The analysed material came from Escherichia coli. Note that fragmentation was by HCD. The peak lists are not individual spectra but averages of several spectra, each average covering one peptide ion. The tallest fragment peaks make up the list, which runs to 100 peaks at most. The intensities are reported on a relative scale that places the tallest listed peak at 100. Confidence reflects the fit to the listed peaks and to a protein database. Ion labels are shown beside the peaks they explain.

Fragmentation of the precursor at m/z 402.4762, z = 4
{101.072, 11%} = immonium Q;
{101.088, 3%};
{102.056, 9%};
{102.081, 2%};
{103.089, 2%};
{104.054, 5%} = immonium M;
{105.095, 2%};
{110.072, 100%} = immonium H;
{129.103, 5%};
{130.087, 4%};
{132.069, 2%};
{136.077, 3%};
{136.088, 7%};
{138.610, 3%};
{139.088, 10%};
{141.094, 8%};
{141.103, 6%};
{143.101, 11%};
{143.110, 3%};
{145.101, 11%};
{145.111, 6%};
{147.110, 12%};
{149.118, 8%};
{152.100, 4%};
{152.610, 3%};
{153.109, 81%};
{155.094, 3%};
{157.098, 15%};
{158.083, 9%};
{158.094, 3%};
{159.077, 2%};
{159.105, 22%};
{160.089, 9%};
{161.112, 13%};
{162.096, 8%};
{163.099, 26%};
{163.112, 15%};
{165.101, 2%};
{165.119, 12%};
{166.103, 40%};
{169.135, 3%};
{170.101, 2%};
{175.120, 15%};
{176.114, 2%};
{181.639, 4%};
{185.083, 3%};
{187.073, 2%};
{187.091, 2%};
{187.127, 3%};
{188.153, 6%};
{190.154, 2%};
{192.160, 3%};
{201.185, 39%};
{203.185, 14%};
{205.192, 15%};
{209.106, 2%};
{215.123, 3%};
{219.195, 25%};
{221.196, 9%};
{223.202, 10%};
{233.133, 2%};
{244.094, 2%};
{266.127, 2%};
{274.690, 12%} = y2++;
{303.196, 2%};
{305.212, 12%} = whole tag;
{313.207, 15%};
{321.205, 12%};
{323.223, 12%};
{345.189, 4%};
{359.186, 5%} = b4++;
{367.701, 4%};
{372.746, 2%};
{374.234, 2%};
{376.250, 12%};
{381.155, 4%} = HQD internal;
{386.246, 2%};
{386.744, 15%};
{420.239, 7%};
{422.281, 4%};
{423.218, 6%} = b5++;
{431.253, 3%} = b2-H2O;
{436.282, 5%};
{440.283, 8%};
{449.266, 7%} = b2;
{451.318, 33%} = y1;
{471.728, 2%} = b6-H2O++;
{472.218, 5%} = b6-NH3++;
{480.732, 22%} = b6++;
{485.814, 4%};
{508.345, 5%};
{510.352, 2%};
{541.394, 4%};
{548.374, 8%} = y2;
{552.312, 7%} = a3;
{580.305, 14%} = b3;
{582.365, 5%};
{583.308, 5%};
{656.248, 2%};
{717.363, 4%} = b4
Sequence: (+304.21)-SGMHQDVPK(+304.21) (0.99)
Modified residues: an iTRAQ 8-plex tag on the N-terminus and an iTRAQ 8-plex tag on K9 | Elemental formula: C55[13C]14H115N19[15N]2O20S | Theoretical neutral mass: 1605.8758 Da | Backbone bonds with an ion: 7 of 8 | Protein match: Peptidyl-prolyl cis-trans isomerase B (ppiB, P23869) | Order not fixed by the main ion series: S1-G2